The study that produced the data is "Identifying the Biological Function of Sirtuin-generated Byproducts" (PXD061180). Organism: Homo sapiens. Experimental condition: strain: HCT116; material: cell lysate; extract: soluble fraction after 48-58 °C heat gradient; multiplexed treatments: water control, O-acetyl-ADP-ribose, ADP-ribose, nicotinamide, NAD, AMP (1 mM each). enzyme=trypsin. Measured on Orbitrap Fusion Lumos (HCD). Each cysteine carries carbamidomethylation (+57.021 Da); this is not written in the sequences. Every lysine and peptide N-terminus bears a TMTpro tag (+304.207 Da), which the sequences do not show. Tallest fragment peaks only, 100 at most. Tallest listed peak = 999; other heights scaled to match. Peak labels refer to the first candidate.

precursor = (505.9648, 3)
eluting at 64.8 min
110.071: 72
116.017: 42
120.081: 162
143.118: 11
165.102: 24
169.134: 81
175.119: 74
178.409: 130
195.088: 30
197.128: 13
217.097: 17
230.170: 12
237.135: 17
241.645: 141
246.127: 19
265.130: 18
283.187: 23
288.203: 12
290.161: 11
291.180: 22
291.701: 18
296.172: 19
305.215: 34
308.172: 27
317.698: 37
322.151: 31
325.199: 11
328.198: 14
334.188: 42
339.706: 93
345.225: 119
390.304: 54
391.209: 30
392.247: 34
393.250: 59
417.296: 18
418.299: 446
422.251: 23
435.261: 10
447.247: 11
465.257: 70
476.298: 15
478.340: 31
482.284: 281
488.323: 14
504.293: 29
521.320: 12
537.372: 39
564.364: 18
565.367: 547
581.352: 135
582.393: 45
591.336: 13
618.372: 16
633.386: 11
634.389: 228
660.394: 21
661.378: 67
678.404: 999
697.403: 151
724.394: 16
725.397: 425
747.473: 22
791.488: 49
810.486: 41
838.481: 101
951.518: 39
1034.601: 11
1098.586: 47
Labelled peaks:
ion	m/z
y1	175.119
y2	288.203
y3	345.225
y4	482.284
y4^2	241.645
y5	581.352
y5^2	291.180
y6	678.404
y6^2	339.706
y7	791.488
y8	951.518
y9	1098.586
b1	418.299
b2	565.367
b3	725.397
b4	838.481
b6	1034.601
y3-NH3	328.198
y4-NH3	465.257
y6-NH3	661.378
a1	390.304
a2	537.372
a3	697.403
a4	810.486
internal PV-CO	169.134
internal HG	195.088
internal PV	197.128
internal VH	237.135
internal HGI	308.172
internal PVH	334.188
internal PVHG	391.209
internal PVHGI	504.293
imm. H	110.071
imm. F	120.081
intact tag	305.215
Assignment: LFCIPVHGIR, 0.99
Precursor error: +0.6 ppm | Intensity explained: 81% | Bond coverage: 9 of 9 | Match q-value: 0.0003 | Protein: Inositol monophosphatase 1 (IMPA1, P29218) | Location: 182-191 | Species: Homo sapiens | Stretches of unproven order: none